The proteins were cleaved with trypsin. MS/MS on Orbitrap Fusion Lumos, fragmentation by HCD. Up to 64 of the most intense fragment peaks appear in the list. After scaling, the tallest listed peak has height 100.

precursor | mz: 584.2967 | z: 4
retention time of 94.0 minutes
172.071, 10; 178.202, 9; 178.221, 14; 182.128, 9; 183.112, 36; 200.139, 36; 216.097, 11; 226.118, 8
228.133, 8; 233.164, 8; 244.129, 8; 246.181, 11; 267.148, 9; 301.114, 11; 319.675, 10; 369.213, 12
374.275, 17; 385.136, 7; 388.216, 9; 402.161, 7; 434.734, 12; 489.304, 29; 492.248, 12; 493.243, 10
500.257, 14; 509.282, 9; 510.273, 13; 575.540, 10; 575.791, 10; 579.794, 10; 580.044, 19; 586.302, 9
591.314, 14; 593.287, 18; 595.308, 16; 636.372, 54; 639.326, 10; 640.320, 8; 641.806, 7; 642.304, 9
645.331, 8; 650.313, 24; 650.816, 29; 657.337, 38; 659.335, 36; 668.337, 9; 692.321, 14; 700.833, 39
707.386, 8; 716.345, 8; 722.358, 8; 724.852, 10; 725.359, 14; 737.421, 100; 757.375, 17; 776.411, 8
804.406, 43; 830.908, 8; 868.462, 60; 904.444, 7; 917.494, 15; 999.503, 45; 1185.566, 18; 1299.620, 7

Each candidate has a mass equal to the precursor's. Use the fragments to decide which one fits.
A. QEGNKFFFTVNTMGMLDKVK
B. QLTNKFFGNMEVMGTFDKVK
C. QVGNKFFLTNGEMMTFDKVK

C: QVGNKFFLTNGEMMTFDKVK. Compare the matched b and y ions: 3 for A, 6 for B and 20 for C.

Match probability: 99%
Annotation:
* 246.181 = y2
* 374.275 = y3
* 489.304 = y4
* 636.372 = y5
* 737.421 = y6
* 369.213 = y6++
* 868.462 = y7
* 434.734 = y7++
* 999.503 = y8
* 500.257 = y8++
* 1185.566 = y10
* 593.287 = y10++
* 1299.620 = y11
* 650.313 = y11++
* 700.833 = y12++
* 757.375 = y13++
* 830.908 = y14++
* 904.444 = y15++
* 228.133 = b2
* 668.337 = b12++
* 692.321 = y12-NH3++
* 267.148 = b3-H2O
* 509.282 = b5-H2O
* 510.273 = b5-NH3
* 657.337 = b6-NH3
* 804.406 = b7-NH3
* 917.494 = b8-NH3
* 595.308 = b11-NH3++
* 659.335 = b12-H2O++
* 724.852 = b13-H2O++
* 200.139 = a2
* 579.794 = precursor-H2O++++
* 580.044 = precursor-NH3++++
* 172.071 = internal GN
* 216.097 = internal TN
* 244.129 = internal DK
* 301.114 = internal NGE
* 402.161 = internal TNGE
* 492.248 = internal TFDK
* 650.816 = y11++ isotope
* 725.359 = b13-H2O++ isotope